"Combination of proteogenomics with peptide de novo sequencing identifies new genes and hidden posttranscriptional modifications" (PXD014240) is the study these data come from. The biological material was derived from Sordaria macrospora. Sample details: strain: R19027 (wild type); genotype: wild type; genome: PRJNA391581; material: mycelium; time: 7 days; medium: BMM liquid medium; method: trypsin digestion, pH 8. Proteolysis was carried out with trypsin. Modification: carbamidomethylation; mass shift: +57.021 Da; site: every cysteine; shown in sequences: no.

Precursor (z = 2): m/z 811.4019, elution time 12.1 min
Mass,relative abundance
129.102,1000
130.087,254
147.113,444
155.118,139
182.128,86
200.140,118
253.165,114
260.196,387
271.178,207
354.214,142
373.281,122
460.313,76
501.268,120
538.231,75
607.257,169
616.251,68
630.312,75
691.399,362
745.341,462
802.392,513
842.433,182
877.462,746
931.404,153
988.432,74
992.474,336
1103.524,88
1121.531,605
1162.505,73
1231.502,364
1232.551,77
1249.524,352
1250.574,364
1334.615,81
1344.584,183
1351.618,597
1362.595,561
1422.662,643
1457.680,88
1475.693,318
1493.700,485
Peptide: KAATEEN(deam)GEGSSSLIK
Match confidence: 99%
Modifications: deamidation on N7
Elemental formula: C66H112N18O29
Precursor error: +3.1 ppm
Bonds covered: 14 of 15
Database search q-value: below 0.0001
Protein match: Tetratricopeptide SHNi-TPR domain-containing protein (SMACR_07816, A0A8S8ZRA2)
Position in protein: 115-130
Species: Sordaria macrospora
Measured neutral mass: 1620.789 Da
Order not shown by the fragments: G8-E9
Peak annotations: y1 at 147.113, y2 at 260.196, y3 at 373.281, y4 at 460.313, y7 at 691.399, y9 at 877.462, y10 at 992.474, y11 at 1121.531, y12 at 1250.574, y13 at 1351.618, y14 at 1422.662, y15 at 1493.700, b2 at 200.140, b3 at 271.178, b5 at 501.268, b6 at 630.312, b7 at 745.341, b9 at 931.404, b10 at 988.432, b11++ at 538.231, b12 at 1162.505, b13 at 1249.524, b14 at 1362.595, b15 at 1475.693, y1-H2O at 129.102, y1-NH3 at 130.087, y11-H2O at 1103.524, y12-H2O at 1232.551, y13-NH3 at 1334.615, b2-H2O at 182.128, b3-H2O at 253.165, b4-H2O at 354.214, b13-H2O at 1231.502, b13-H2O++ at 616.251, b14-H2O at 1344.584, b15-H2O at 1457.680, precursor-H2O++ at 802.392